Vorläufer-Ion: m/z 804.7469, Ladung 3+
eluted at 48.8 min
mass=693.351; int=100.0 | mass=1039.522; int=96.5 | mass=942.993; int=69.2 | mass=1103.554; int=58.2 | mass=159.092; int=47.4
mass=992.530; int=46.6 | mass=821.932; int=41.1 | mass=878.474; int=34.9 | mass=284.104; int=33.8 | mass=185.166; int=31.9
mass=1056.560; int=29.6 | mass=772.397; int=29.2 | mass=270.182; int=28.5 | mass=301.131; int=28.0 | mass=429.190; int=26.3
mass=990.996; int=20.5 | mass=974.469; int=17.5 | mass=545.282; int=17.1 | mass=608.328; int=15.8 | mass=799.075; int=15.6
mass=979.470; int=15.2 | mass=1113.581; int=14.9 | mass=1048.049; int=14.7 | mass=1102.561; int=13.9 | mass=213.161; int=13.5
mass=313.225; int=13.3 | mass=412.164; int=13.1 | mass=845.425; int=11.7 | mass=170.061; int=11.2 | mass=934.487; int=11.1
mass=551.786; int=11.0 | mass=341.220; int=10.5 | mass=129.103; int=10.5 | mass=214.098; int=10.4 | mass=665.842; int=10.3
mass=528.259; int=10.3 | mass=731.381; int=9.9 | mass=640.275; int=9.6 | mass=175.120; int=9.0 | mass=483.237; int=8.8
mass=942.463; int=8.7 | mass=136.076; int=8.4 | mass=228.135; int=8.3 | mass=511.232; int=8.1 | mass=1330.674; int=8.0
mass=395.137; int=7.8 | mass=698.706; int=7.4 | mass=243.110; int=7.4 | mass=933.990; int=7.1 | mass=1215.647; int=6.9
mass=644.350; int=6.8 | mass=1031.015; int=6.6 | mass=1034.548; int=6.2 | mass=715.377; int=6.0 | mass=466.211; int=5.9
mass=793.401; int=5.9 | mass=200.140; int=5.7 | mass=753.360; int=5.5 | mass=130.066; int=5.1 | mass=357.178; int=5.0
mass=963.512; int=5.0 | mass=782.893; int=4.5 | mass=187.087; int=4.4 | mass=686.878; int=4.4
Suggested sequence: WNQVEIVNVDIKENSVGNGAAR (99%)
Modified residues: none | Formula: C103H166N32O35 | Theoretical neutral mass: 2411.2193 Da | Precursor error: -0.2 ppm | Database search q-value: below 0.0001 | Neutral mass: 2411.219 Da
Peak identities: 175.120 -> y(1) | 545.282 -> y(6) | 644.350 -> y(7) | 731.381 -> y(8) | 845.425 -> y(9) | 974.469 -> y(10) | 1102.561 -> y(11) | 551.786 -> y(11)(2+) | 1215.647 -> y(12) | 608.328 -> y(12)(2+) | 1330.674 -> y(13) | 665.842 -> y(13)(2+) | 715.377 -> y(14)(2+) | 772.397 -> y(15)(2+) | 821.932 -> y(16)(2+) | 878.474 -> y(17)(2+) | 942.993 -> y(18)(2+) | 992.530 -> y(19)(2+) | 1056.560 -> y(20)(2+) | 1113.581 -> y(21)(2+) | 301.131 -> b(2) | 429.190 -> b(3) | 528.259 -> b(4) | 934.487 -> b(16)(2+) | 933.990 -> y(18)-H2O(2+) | 1048.049 -> y(20)-NH3(2+) | 284.104 -> b(2)-NH3 | 412.164 -> b(3)-NH3 | 511.232 -> b(4)-NH3 | 640.275 -> b(5)-NH3 | 753.360 -> b(6)-NH3 | 1039.522 -> b(19)-H2O(2+) | 799.075 -> precursor-NH3(3+) | 185.166 -> int. IV-CO | 200.140 -> int. QV-CO | 213.161 -> int. IV | 228.135 -> int. QV | 243.110 -> int. NQ | 357.178 -> int. QVE | 159.092 -> W immonium

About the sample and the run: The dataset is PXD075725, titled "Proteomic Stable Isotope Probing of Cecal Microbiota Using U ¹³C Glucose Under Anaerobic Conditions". The sample: organism: mouse cecal microbiota; treatment: 100% U-13C glucose labelling; medium: deoxygenated M9 medium with 0.3 g/L sodium thioglycolate; setting: anaerobic incubation. The proteins were cleaved with trypsin. Data were collected with HCD fragmentation on Orbitrap Fusion Lumos.